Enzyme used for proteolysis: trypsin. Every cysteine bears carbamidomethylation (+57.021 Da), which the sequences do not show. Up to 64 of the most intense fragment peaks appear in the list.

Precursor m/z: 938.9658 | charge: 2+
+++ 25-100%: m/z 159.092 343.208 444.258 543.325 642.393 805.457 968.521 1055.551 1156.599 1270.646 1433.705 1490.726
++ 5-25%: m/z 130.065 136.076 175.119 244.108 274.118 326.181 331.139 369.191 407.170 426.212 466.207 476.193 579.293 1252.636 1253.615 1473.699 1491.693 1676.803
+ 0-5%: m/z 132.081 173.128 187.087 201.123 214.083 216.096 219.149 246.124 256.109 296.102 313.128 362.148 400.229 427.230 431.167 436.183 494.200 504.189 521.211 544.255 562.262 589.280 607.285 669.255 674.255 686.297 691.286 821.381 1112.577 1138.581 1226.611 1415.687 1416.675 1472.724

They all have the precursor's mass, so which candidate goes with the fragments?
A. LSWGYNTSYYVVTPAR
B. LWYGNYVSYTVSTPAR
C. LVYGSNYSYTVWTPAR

Candidate A.

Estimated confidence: 0.99
Peak annotations: 1270.646: y11; 1490.726: y13; 1055.551: y9; 159.092: W immonium; 1156.599: y10; 805.457: y7; 444.258: y4; 343.208: y3; 968.521: y8; 1433.705: y12; 543.325: y5; 642.393: y6; 426.212: b4-H2O; 1253.615: y11-NH3; 244.108: int. WG; 175.119: y1; 1252.636: y11-H2O; 1473.699: y13-NH3; 136.076: Y immonium; 331.139: int. SWG; 369.191: b3-H2O; 274.118: int. SW; 1676.803: y14; 326.181: y3-NH3; 579.293: a5; 407.170: int. WGY; 246.124: int. SW-CO; 201.123: b2; 589.280: b5-H2O; 1138.581: y10-H2O; 1472.724: y13-H2O; 173.128: a2; 521.211: int. WGYN; 427.230: y4-NH3; 607.285: b5; 494.200: int. SWGY; 436.183: int. GYNT; 256.109: int. SW-H2O; 216.096: int. NT; 313.128: int. SWG-H2O